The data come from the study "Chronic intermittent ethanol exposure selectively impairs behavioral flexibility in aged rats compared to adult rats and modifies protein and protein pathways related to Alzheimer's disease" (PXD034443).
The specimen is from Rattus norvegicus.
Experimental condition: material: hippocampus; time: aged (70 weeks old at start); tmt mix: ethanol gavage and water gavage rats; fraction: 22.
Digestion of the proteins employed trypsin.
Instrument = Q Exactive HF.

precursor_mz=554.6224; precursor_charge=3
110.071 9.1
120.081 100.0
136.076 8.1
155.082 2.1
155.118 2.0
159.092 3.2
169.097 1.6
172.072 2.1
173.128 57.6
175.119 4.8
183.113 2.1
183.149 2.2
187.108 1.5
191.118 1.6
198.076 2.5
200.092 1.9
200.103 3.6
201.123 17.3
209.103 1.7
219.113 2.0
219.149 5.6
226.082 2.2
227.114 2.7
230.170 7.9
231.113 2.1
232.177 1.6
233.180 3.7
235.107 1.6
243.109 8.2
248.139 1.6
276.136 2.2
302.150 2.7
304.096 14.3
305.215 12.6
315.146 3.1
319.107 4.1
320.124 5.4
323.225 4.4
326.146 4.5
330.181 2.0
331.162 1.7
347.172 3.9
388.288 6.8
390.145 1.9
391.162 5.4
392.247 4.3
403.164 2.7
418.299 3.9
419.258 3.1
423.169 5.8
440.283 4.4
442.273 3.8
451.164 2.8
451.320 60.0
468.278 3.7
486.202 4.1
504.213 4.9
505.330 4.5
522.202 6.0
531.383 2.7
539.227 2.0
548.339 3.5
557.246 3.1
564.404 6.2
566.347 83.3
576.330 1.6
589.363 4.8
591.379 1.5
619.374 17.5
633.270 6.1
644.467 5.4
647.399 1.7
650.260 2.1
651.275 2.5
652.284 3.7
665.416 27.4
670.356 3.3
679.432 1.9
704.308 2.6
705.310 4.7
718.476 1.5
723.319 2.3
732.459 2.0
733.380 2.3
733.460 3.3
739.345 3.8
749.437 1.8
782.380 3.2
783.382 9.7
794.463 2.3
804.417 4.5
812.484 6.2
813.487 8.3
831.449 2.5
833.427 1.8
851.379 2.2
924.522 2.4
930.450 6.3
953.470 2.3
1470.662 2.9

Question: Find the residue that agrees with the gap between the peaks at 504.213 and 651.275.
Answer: Delta = 147.062; match: phenylalanine (F) (residue mass 147.068).

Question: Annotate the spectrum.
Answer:
451.320	y1 +K(+304.21)
566.347	y2 +D
665.416	y3 +V
812.484	y4 +F
201.123	b2 +TV
504.213	b5 +MGD
651.275	b6 +F
548.339	y2-18
647.399	y3-18
183.113	b2-18
486.202	b5-18
633.270	b6-18
704.308	b7-18
173.128	a2
191.118	FA-28 internal
200.103	AQ internal
219.113	FA internal
248.139	QF-28 internal
276.136	QF internal
304.096	MGD internal
320.124	GDF internal
347.172	FAQ internal
391.162	GDFA internal
403.164	VMGD internal
451.164	MGDF internal
120.081	imm. F
305.215	whole tag

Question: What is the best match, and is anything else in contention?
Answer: TVMGDFAQFVDK(+304.21) (prob. 0.99)

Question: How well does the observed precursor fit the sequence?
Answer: Since the calculated m/z is 554.6225, the error works out to -0.1 ppm.

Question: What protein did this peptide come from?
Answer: Albumin (Alb, P02770), residues 570 to 581.